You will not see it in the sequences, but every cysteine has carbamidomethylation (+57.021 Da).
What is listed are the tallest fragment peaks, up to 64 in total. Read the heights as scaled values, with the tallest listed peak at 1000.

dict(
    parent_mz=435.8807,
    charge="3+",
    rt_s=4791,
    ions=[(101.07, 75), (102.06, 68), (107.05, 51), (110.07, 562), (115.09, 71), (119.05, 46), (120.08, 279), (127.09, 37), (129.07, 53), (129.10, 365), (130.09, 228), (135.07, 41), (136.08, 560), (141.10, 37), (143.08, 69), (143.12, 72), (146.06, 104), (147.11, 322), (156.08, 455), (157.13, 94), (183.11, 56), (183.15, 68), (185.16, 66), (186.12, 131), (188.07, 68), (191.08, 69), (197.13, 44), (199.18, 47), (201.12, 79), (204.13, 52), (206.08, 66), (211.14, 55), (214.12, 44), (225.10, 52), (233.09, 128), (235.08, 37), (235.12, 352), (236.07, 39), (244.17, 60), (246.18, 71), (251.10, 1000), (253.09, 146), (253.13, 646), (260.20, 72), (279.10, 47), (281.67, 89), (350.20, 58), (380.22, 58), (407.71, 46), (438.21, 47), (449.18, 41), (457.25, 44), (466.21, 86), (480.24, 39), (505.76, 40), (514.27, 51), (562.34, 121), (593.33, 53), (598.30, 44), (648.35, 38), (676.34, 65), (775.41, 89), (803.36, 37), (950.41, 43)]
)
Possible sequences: {"DYNVDHPLVPH": "99%"}
Modifications: none
Intensity explained: 57%
From protein: Hydroxyacid-oxoacid transhydrogenase, mitochondrial (ADHFE1, Q8IWW8)
Protein positions: 347-357
Taxon: Homo sapiens
Neutral mass: 1304.620 Da
Stretches of unproven order: D1-Y2, P7-V9
Fragment assignments:
imm(H)	110.07
imm(Y)	136.08
y1	156.08
internal PL-CO	183.15
internal NV-CO	186.12
internal VP	197.13
internal PL	211.14
internal NV	214.12
internal DH-CO	225.10
y2-H2O	235.12
a2	251.10
internal DH	253.09
y2	253.13
b2	279.10
y5^2	281.67
y6^2	350.20
y7^2	407.71
y8^2	457.25
internal NVDH	466.21
y9-NH3^2	505.76
y9^2	514.27
y5	562.34

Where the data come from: Sample origin: Homo sapiens. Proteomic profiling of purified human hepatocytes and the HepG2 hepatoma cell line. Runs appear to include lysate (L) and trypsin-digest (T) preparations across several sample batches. Which fragmentation method? HCD.